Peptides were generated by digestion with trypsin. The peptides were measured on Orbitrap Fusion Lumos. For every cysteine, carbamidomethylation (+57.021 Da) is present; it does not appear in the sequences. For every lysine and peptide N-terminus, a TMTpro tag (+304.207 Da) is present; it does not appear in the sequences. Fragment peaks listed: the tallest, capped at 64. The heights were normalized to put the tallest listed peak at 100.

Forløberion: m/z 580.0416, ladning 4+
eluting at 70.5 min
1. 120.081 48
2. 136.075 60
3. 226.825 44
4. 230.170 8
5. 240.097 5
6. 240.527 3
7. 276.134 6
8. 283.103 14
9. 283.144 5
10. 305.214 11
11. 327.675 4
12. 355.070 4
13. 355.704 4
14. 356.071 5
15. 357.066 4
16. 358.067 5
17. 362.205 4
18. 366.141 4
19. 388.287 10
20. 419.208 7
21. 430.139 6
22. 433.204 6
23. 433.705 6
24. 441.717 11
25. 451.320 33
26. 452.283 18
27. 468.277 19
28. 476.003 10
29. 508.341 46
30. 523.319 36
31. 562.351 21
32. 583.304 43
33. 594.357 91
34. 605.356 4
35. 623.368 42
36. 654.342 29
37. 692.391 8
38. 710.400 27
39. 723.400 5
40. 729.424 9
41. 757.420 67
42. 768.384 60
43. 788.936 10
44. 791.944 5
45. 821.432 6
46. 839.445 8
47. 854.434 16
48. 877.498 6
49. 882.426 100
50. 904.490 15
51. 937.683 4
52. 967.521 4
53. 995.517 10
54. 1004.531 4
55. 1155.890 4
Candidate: FAAYFQQGNM(+15.99)ESN(+0.98)GK
Estimated probability: 0.99
Other possibilities: none close
PTMs: oxidation on M10 and deamidation on N13
Formula: C90[13C]14H155N21[15N]4O32S
Calculated mass: 2316.1342 Da
Precursor mass error: +1.3 ppm
Intensity explained: 52%
Cleavages seen: 10 of 14
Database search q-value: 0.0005
Fragment ions: 120.081 [imm F], 136.075 [imm Y], 276.134 [internal FQ], 305.214 [cleaved tag], 355.704 [y(4)++], 451.320 [y(1)], 452.283 [b(1)], 508.341 [y(2)], 523.319 [b(2)], 594.357 [b(3)], 605.356 [y(3)-H2O], 623.368 [y(3)], 692.391 [y(4)-H2O], 710.400 [y(4)], 729.424 [a(4)], 757.420 [b(4)], 821.432 [y(5)-H2O], 839.445 [y(5)], 904.490 [b(5)]